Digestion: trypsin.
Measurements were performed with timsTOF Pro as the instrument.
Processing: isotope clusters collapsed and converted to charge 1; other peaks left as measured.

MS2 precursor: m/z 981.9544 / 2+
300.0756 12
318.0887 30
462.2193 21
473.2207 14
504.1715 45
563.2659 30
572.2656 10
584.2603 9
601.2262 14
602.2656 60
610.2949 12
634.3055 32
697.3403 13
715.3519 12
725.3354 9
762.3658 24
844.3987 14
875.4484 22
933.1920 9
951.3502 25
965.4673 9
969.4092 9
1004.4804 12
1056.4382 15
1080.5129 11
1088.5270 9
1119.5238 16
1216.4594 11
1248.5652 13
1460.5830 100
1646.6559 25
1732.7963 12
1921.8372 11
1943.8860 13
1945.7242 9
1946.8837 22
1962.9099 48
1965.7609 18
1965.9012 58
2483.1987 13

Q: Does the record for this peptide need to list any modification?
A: Yes. Modification(s): deamidation on Q2.

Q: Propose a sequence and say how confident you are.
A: TQ(deam)LEELEDELQATEDAK
How sure: probable, 95%

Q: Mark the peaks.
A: y4 at 462.2193; y5 at 563.2659; y6 at 634.3055; y7 at 762.3658; y8 at 875.4484; y9 at 1004.4804; y10 at 1119.5238; y11 at 1248.5652; y15 at 1732.7963; b4 at 473.2207; b5 at 602.2656; b6 at 715.3519; b7 at 844.3987; b5-H2O at 584.2603; b6-H2O at 697.3403; prec at 1962.9099